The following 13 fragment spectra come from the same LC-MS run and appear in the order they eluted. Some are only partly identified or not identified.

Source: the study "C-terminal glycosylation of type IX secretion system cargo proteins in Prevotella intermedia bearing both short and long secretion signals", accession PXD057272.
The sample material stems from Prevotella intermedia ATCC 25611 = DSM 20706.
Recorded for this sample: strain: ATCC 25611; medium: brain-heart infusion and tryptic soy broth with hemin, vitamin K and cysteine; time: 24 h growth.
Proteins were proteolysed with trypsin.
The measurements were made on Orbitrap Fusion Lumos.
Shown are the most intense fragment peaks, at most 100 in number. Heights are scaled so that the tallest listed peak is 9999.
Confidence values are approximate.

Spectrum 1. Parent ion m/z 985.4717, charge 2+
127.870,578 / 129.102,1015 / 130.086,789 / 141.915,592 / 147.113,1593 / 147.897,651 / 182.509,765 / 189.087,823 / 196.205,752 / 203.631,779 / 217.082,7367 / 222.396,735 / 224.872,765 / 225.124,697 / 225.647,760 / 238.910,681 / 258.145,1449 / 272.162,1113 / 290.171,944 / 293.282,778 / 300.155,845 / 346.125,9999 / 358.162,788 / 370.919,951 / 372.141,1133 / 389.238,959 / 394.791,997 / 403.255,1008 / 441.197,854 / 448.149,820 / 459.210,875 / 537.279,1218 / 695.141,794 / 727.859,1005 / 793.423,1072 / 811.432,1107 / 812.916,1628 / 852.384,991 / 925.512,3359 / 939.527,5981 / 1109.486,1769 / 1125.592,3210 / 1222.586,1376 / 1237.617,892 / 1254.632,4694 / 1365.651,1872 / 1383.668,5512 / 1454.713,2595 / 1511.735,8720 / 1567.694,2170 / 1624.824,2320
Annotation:
129.102: y1-H2O
130.086: y1-NH3
147.113: y1
189.087: a2
217.082: b2
272.162: y2-H2O
290.171: y2
300.155: ELG internal
346.125: b3
358.162: DEL internal
403.255: y3
441.197: b4-H2O
459.210: b4
537.279: PRPAD internal
727.859: y13²⁺
812.916: y15²⁺
939.527: y8
1125.592: y10
1237.617: y11-NH3
1254.632: y11
1383.668: y12
1454.713: y13
1511.735: y14
1567.694: b15
1624.824: y15
Top candidate: TDELGAEEGEPRPADIE(me)K
Estimated confidence: highly likely, 90%
Formula: C82H132N22O34; Matched intensity: 71%; Bond coverage: 11 of 17; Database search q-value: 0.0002; Stretches of unproven order: T1-D2, G9-E10, P11-D15

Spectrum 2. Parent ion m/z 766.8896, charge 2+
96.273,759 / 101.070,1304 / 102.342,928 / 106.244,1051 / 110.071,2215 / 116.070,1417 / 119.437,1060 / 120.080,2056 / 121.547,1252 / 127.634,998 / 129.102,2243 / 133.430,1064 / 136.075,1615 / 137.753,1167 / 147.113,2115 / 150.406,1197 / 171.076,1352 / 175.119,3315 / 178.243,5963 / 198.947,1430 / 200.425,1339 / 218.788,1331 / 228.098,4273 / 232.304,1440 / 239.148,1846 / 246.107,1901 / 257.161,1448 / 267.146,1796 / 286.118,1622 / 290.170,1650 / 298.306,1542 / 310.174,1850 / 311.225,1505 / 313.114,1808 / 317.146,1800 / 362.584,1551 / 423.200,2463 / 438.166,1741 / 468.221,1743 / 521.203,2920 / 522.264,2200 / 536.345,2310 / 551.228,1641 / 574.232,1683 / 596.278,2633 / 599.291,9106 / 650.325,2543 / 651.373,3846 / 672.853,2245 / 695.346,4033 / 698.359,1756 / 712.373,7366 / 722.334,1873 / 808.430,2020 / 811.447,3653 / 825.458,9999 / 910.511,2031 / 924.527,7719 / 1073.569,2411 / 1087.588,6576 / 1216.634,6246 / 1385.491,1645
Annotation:
110.071: Imm-H
136.075: Imm-Y
171.076: b2-H2O
175.119: y1
228.098: b3-H2O
246.107: b3
317.146: b4
599.291: y5
672.853: y12²⁺
695.346: y6-NH3
712.373: y6
808.430: y7-NH3
825.458: y7
924.527: y8
1087.588: y9
1216.634: y10
Top candidate: STGAEYVILGHSE(me)R
Estimated confidence: highly likely, 85%
Formula: C66H105N19O23; Matched intensity: 46%; Bond coverage: 9 of 13; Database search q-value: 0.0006; Species: Prevotella intermedia; Stretches of unproven order: S1-T2, G10-E13

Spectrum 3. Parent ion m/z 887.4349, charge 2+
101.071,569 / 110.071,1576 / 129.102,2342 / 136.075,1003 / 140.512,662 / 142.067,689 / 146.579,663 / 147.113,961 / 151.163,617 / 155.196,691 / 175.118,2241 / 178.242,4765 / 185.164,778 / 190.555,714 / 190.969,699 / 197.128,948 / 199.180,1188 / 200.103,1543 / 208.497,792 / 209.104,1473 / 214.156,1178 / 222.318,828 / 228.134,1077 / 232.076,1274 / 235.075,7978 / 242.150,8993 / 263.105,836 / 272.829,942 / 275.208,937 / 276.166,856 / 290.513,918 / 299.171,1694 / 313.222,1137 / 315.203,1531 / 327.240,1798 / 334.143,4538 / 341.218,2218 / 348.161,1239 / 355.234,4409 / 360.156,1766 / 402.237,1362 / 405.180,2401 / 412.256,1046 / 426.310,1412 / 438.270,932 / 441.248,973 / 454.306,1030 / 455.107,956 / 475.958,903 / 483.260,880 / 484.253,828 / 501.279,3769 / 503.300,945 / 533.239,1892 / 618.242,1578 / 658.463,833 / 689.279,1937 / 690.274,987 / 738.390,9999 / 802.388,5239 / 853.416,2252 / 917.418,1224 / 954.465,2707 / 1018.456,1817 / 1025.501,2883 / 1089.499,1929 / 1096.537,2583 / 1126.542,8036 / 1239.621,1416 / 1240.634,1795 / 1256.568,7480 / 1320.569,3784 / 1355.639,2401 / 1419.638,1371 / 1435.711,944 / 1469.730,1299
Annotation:
101.071: a2
175.118: y1
214.156: a3
242.150: b3
276.166: y2
327.240: a4
355.234: b4
426.310: a5
454.306: b5
484.253: y4-NH3
501.279: y4
738.390: b8-H2O
802.388: y7
853.416: y8-CH4SO
917.418: y8
954.465: b10-H2O
1018.456: y9
1025.501: y10-CH4SO
1089.499: y10
1096.537: y11-CH4SO
1126.542: b12
1256.568: y12-CH4SO
1320.569: y12
1355.639: y13-CH4SO
1419.638: y13
Top candidate: GAILVC(cam)AATDGPM(ox)PQTR
Estimated confidence: highly likely, 90%
Not ruled out: GAILVC(cam)AATDGP(ox)MPQTR, less likely, 10%
Formula: C73H124N22O25S2; Matched intensity: 52%; Bond coverage: 11 of 16; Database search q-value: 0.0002; Species: Prevotella intermedia; Stretches of unproven order: G1-I3, C6-A7, G11-P12, P14-Q15

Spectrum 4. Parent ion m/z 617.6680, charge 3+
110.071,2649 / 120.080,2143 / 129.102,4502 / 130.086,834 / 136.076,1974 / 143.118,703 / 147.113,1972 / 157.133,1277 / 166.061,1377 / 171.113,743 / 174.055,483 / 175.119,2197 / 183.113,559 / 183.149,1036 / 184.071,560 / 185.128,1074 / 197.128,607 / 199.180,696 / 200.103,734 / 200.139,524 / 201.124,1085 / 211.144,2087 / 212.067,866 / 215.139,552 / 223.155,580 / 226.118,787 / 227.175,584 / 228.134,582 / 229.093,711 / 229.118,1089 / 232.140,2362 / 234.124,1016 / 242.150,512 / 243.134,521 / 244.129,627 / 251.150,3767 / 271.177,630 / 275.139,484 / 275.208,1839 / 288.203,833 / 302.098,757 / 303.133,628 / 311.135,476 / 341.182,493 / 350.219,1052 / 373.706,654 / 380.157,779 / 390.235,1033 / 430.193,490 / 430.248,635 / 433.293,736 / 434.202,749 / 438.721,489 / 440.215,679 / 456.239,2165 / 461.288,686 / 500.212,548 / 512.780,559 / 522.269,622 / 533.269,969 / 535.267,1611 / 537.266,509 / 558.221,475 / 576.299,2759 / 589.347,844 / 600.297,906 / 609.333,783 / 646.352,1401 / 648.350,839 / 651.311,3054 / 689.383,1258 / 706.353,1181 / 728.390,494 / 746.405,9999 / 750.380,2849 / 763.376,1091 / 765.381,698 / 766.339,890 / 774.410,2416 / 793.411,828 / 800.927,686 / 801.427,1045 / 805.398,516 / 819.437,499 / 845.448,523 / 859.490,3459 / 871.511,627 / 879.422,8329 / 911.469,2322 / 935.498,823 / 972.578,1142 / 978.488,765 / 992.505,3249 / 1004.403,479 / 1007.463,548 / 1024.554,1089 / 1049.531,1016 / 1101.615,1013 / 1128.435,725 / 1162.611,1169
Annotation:
110.071: Imm-H
129.102: y1-H2O
130.086: y1-NH3
143.118: LG-CO internal
147.113: y1
171.113: LG internal
199.180: LL-CO internal
201.124: EV-CO internal
215.139: EL-CO internal
223.155: a2
227.175: LL internal
228.134: GLG internal
229.118: EV internal
243.134: EL internal
244.129: DK internal
251.150: b2
275.208: y2
302.098: GDE internal
350.219: b3
373.706: y7²⁺
390.235: y3
430.193: GEDK internal
430.248: y8²⁺
440.215: b8²⁺
522.269: b5
576.299: y5
651.311: b6
689.383: y6
728.390: y7-H2O
746.405: y7
750.380: b7
800.927: y15²⁺
801.427: y15²⁺ isotope
859.490: y8
879.422: b8
972.578: y9
992.505: b9
1101.615: y10
1162.611: b11
Top candidate: IHVGDEVELLGLGEDKK
Estimated confidence: almost certain, 99%
Formula: C81H135N21O28; Matched intensity: 54%; Bond coverage: 13 of 16; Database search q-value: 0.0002; Species: Prevotella intermedia; Stretches of unproven order: I1-H2, G4-D5, G13-E14

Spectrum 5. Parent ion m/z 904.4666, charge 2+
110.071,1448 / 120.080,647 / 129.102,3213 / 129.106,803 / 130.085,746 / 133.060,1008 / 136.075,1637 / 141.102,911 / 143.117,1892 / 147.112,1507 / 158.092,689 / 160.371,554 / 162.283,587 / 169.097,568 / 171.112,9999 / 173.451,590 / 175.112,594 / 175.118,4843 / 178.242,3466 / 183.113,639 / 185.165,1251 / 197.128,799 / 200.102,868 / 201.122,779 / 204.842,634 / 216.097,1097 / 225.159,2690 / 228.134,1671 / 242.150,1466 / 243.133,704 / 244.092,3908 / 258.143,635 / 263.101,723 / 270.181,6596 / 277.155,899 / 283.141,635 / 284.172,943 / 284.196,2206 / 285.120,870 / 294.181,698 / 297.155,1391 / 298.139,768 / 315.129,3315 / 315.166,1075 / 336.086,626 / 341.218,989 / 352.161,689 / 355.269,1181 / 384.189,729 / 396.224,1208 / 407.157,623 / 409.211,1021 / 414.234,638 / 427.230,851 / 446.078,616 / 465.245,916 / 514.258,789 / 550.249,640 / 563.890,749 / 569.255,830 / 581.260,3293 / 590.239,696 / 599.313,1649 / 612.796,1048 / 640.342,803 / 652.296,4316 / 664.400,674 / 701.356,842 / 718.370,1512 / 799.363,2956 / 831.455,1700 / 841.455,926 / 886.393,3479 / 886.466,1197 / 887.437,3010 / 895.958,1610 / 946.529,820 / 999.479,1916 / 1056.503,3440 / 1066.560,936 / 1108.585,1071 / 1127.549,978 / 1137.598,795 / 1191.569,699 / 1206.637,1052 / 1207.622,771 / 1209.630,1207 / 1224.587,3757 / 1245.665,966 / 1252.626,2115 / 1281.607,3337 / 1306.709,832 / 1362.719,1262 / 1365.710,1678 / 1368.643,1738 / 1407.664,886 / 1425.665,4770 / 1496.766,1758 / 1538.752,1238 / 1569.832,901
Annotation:
120.080: Imm-F
129.102: y1-H2O
130.085: y1-NH3
143.117: a2
147.112: y1
171.112: b2
242.150: AGL internal
244.092: AGD internal
258.143: IGS internal
270.181: b3
283.141: GPAG internal
284.196: AVI internal
315.166: IGSG internal
336.086: GDM(diox) internal
341.218: AVIG internal
409.211: y3
581.260: y5
612.796: y12²⁺
652.296: y6
799.363: y7
886.393: y8
895.958: prec-NH3²⁺
999.479: y9
1056.503: y10
1224.587: y12
1281.607: y13
1368.643: y14
1407.664: y15-H2O
1425.665: y15
1538.752: y16
Top candidate: VAVIGSGPAGLSFAGDM(diox)VK
Estimated confidence: highly likely, 90%
Formula: C79H130N20O26S; Matched intensity: 48%; Bond coverage: 14 of 18; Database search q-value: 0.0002; Stretches of unproven order: V1-A2, P8-A9, G15-D16, M17-V18

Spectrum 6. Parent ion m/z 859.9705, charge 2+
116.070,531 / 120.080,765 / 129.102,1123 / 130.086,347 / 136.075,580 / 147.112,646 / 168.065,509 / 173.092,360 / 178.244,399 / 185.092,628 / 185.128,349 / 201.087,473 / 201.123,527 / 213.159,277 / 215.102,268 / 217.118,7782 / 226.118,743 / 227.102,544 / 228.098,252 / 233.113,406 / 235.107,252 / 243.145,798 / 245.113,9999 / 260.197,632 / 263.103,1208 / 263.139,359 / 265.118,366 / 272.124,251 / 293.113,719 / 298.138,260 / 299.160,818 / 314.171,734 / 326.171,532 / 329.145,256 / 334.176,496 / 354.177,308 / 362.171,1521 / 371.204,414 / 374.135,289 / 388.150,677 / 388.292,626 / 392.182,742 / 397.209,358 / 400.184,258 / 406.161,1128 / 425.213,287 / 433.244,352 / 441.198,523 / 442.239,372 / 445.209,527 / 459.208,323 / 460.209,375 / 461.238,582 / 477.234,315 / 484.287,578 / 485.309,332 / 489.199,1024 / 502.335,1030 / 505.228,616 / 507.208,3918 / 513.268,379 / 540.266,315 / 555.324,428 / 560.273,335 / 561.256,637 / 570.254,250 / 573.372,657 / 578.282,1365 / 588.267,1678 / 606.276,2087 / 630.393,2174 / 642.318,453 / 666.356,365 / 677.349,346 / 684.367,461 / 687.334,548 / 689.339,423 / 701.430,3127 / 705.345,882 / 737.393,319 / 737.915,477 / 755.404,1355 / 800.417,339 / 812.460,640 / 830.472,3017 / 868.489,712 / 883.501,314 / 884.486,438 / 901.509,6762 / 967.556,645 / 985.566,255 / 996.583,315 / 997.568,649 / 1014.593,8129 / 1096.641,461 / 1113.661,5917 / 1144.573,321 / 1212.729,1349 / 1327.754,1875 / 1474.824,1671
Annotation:
120.080: Imm-F
129.102: y1-H2O
130.086: y1-NH3
147.112: y1
173.092: AE-CO internal
185.128: LA internal
201.087: AE internal
213.159: VL internal
215.102: DV internal
217.118: a2
227.102: b2-H2O
235.107: FD-CO internal
243.145: NK internal
245.113: b2
260.197: y2
263.103: FD internal
272.124: AEA internal
314.171: DVV internal
329.145: AEAG internal
362.171: FDV internal
371.204: GANK internal
388.150: E(me)FD-H2O internal
388.292: y3
392.182: b3
406.161: E(me)FD internal
461.238: FDVV internal
485.309: y4-NH3
489.199: b4-H2O
502.335: y4
505.228: E(me)FDV internal
507.208: b4
573.372: y5
578.282: a5
588.267: b5-H2O
606.276: b5
630.393: y6
677.349: a6
687.334: b6-H2O
701.430: y7
705.345: b6
737.915: y14²⁺
800.417: b7-H2O
812.460: y8-H2O
830.472: y8
883.501: y9-H2O
884.486: y9-NH3
901.509: y9
996.583: y10-H2O
997.568: y10-NH3
1014.593: y10
1096.641: y11-NH3
1113.661: y11
1212.729: y12
1327.754: y13
1474.824: y14
Top candidate: TE(me)FDVVLAEAGANKLK
Estimated confidence: highly likely, 85%
Formula: C77H127N19O25; Matched intensity: 80%; Bond coverage: 14 of 15; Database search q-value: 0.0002; Species: Prevotella intermedia; Stretches of unproven order: T1-E2

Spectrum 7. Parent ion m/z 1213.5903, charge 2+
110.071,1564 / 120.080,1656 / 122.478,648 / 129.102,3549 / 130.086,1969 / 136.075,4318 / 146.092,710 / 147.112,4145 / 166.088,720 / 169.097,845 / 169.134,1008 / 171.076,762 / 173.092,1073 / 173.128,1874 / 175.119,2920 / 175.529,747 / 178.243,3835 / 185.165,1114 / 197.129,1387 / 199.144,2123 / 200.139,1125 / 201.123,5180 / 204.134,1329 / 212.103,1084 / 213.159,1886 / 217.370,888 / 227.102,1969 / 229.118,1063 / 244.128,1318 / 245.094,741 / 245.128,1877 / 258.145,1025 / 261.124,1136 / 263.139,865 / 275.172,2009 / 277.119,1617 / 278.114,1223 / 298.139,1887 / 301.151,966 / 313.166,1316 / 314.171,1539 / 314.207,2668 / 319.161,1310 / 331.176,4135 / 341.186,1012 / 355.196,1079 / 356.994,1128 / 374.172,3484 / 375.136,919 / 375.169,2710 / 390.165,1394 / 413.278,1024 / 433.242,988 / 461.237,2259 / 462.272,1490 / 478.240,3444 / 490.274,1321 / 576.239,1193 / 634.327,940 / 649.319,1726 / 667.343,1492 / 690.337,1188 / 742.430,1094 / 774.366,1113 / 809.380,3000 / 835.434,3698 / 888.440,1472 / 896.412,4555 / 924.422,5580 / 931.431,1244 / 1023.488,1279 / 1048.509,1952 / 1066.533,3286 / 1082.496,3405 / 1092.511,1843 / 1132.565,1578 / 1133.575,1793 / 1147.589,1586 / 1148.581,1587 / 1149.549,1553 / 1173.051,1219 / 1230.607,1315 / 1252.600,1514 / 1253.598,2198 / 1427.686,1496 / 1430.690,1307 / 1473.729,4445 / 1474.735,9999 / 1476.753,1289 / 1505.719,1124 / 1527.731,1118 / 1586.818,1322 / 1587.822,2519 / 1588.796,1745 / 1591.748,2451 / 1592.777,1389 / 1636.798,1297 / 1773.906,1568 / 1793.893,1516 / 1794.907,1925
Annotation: nothing assigned
Top candidate: no reliable match

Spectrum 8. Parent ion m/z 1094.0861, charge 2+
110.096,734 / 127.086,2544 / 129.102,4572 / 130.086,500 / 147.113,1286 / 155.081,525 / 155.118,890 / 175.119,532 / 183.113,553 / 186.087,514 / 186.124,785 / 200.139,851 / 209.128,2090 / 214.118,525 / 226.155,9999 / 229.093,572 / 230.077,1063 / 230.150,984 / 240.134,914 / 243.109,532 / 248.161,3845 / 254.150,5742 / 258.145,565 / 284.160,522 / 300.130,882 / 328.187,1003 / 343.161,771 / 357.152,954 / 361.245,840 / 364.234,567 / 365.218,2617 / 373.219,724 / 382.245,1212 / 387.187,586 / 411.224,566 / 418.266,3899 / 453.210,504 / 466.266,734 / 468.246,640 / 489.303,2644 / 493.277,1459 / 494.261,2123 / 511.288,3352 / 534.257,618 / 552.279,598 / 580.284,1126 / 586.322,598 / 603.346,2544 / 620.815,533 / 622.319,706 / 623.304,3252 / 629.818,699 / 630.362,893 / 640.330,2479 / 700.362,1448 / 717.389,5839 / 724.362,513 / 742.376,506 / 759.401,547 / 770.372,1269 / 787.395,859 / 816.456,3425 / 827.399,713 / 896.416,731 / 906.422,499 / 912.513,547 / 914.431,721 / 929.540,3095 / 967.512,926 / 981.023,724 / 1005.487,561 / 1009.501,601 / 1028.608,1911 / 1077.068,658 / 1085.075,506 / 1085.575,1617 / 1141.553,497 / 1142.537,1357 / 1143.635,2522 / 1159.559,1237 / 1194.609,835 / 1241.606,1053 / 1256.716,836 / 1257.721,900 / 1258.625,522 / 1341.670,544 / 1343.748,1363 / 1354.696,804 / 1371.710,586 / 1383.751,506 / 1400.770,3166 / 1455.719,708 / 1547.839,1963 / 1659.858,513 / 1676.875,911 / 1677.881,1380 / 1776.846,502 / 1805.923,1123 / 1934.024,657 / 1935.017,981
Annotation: nothing assigned
Top candidate: no confident match

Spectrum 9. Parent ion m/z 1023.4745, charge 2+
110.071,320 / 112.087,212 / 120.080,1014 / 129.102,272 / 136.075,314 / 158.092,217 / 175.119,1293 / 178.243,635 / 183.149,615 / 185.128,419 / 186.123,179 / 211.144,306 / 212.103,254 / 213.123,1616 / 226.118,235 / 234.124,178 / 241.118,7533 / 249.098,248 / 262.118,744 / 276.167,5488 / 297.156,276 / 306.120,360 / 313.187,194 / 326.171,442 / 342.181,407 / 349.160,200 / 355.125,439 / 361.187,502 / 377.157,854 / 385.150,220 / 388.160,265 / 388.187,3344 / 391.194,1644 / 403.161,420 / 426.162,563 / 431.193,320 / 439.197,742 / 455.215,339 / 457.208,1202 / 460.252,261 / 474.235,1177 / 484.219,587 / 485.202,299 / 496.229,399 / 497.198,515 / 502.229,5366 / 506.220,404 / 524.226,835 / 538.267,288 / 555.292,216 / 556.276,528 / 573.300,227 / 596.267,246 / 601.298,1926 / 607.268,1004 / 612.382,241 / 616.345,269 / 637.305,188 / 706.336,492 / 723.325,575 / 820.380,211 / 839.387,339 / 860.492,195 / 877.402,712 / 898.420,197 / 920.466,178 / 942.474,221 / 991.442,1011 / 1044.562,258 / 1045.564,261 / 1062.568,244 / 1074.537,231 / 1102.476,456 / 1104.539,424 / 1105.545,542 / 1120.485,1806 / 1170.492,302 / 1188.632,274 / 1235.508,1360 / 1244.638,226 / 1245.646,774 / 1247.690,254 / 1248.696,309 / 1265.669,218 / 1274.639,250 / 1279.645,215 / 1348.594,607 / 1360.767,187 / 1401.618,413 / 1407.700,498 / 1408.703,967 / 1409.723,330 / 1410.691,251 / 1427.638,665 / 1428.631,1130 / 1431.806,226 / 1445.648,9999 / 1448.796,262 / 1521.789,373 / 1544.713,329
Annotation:
112.087: Imm-R-NH3
120.080: Imm-F
158.092: y1-NH3
175.119: y1
183.149: PL-CO internal
211.144: PL internal
213.123: a2
234.124: FN-CO internal
241.118: b2
262.118: FN internal
276.167: y2
326.171: PLD internal
361.187: FNV internal
388.187: b3
391.194: y3
455.215: PLDE internal
474.235: a4
484.219: b4-H2O
485.202: b4-NH3
496.229: y9²⁺
502.229: b4
506.220: y4
573.300: a5
601.298: b5
607.268: y5
706.336: y6
723.325: y13²⁺
820.380: y7
877.402: y8
991.442: y9
1102.476: y10-H2O
1120.485: y10
1235.508: y11
1348.594: y12
1427.638: y13-H2O
1428.631: y13-NH3
1445.648: y13
1544.713: y14
Top candidate: (+26)-VDFNVPLDENGNVTDDTR
Estimated confidence: highly likely, 90%
Matched intensity: 72%; Bond coverage: 16 of 17; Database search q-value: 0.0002; Species: Prevotella intermedia; Stretches of unproven order: V1-D2

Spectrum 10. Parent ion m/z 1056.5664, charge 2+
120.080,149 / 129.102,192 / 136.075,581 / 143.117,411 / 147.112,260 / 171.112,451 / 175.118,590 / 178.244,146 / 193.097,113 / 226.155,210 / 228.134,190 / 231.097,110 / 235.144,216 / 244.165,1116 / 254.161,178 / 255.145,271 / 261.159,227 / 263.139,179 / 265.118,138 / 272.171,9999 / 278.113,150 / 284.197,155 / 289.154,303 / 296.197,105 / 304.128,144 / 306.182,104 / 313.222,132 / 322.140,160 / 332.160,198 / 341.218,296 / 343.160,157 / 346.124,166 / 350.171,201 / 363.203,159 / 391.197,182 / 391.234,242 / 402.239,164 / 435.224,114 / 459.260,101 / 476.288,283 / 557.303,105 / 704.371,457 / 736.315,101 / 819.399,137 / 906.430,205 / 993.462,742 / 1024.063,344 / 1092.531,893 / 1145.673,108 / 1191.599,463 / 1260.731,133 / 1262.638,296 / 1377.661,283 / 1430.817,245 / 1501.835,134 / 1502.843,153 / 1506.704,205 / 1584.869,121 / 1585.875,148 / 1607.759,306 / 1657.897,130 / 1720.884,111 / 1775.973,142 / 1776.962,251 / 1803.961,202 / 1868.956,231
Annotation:
120.080: Imm-F
129.102: y1-H2O
136.075: Imm-Y
147.112: y1
226.155: y2-H2O
235.144: a2
244.165: y2
263.139: b2
332.160: b3-H2O
350.171: b3
391.234: y3
1024.063: prec-CH4SO²⁺
1145.673: y10
1501.835: y14
1502.843: y14 isotope
1584.869: y15-CH4SO
1585.875: y15-CH4SO isotope
1720.884: b16
1803.961: b17-CH4SO
Top candidate: YVSIM(ox)AGLDSIRDVIAFPK picked at isotope +1
Estimated confidence: highly likely, 90%
Formula: C96H155N23O28S; Matched intensity: 19%; Bond coverage: 7 of 18; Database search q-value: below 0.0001; Species: Prevotella intermedia; Stretches of unproven order: Y1-V2, I4-M5, A6-D9, S10-A16

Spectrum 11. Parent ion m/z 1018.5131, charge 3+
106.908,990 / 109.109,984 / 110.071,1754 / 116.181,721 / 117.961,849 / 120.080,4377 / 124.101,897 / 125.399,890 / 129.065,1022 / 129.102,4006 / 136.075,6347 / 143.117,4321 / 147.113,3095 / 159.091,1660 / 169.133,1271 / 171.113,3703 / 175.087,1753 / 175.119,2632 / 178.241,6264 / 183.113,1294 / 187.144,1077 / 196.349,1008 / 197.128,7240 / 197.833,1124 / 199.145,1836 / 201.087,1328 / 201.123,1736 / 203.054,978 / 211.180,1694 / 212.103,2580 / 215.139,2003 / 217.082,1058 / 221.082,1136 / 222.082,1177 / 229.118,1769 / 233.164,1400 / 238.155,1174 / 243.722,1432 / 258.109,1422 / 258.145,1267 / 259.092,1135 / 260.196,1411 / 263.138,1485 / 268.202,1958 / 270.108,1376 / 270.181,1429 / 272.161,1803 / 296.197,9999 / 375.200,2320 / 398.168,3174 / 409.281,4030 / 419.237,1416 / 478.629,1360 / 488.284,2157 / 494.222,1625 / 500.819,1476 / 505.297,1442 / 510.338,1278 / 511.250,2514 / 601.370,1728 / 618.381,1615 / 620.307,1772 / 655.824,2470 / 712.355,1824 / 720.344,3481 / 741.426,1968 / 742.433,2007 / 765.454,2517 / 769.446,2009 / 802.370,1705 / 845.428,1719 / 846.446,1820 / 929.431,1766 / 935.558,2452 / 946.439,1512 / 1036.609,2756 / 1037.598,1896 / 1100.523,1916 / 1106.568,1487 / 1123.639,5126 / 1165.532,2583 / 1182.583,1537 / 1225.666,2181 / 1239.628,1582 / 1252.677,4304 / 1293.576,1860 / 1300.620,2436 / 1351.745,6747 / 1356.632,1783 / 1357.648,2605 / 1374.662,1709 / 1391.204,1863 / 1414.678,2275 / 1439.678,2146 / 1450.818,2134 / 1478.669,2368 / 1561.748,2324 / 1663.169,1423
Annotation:
120.080: Imm-F
129.102: y1-H2O
136.075: Imm-Y
147.113: y1
159.091: Imm-W
212.103: b2
258.109: GAE internal
258.145: y2-H2O
272.161: TGL internal
398.168: b4
494.222: b5-NH3
505.297: y4
511.250: b5
618.381: y5
620.307: b11²⁺
655.824: b12²⁺
720.344: b13²⁺
765.454: y6
935.558: y8
1036.609: y9
1123.639: y10
1182.583: b10
1252.677: y11
1351.745: y12
1439.678: b13
1450.818: y13
Top candidate: NPADLKWDEIGAEYVVESTGLFLTKEK picked at isotope +1
Estimated confidence: highly likely, 90%
Formula: C139H214N32O45; Matched intensity: 34%; Bond coverage: 17 of 26; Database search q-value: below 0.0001; Stretches of unproven order: N1-P2, A3-D4, K6-I10, G20-L21, T24-E26

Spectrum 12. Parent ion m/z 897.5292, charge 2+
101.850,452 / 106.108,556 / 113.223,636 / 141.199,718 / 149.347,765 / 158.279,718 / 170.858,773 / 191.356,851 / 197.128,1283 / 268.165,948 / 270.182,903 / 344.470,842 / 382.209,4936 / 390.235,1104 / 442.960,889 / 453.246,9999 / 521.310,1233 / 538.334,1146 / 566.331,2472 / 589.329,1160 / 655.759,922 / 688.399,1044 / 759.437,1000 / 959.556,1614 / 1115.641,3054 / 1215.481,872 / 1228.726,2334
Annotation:
197.128: b2
268.165: b3
270.182: LGV internal
382.209: b4
390.235: y4
453.246: b5
538.334: a6
566.331: b6
589.329: y6
688.399: y7
759.437: y8
959.556: y10
1115.641: y12
1228.726: y13
Top candidate: (+26)-LGANAILGVSLAVAQTAAK
Estimated confidence: highly likely, 90%
Matched intensity: 76%; Bond coverage: 11 of 18; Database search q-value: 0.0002; Species: Prevotella intermedia; Stretches of unproven order: L1-G2, G8-V9, S10-L11, A14-Q15, T16-K19

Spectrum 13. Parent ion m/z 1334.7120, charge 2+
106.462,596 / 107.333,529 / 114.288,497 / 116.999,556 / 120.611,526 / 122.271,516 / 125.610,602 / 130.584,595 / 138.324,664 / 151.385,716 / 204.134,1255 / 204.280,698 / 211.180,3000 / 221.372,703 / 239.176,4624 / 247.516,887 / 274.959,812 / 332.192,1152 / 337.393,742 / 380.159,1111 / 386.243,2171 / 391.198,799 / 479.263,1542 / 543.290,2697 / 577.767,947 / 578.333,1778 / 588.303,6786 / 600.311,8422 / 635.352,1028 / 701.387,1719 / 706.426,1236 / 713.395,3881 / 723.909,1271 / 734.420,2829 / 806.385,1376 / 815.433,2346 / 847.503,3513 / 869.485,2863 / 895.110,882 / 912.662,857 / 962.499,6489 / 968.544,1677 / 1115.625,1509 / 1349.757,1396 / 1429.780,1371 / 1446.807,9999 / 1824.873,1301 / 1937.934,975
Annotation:
204.134: y2
211.180: a2
239.176: b2
332.192: y4
386.243: b3
479.263: PPNGI internal
543.290: y6
578.333: PPNGIV internal
588.303: b5
600.311: y7
701.387: b6
713.395: y8
723.909: y16²⁺
815.433: b7
869.485: y10
962.499: b8
968.544: y11
1349.757: y15
1429.780: y16-NH3
1446.807: y16
Top candidate: (+26)-VLFSDLNFM(ox)LPPNGIVGVIGPNGAGK
Estimated confidence: highly likely, 90%
Matched intensity: 70%; Bond coverage: 15 of 25; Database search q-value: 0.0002; Species: Prevotella intermedia; Stretches of unproven order: V1-L2, S4-D5, M9-L10, P12-I15, G17-V18, P21-N22, G23-A24, G25-K26